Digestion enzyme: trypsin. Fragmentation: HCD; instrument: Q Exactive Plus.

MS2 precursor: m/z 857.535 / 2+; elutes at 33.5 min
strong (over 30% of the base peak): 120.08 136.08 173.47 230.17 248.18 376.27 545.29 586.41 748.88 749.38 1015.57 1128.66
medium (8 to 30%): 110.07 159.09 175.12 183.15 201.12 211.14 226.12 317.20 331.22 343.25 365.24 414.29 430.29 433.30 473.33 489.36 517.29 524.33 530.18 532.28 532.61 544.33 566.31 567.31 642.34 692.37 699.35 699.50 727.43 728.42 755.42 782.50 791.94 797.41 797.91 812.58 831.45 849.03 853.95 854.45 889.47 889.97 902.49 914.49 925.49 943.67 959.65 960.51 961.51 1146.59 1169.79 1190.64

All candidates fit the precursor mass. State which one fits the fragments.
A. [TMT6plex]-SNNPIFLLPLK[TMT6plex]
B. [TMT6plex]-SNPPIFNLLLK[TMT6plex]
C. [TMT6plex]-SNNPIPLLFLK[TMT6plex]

Which one? A, [TMT6plex]-SNNPIFLLPLK[TMT6plex].

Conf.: 0.99
Explained peaks: 376.27 -> y1 | 489.36 -> y2 | 586.41 -> y3 | 699.50 -> y4 | 812.58 -> y5 | 959.65 -> y6 | 1169.79 -> y8 | 317.20 -> b1 | 545.29 -> b3 | 642.34 -> b4 | 755.42 -> b5 | 902.49 -> b6 | 1015.57 -> b7 | 1128.66 -> b8 | 517.29 -> a3 | 727.43 -> a5 | 849.03 -> parent-NH3++ | 120.08 -> imm(F) | 230.17 -> tag ion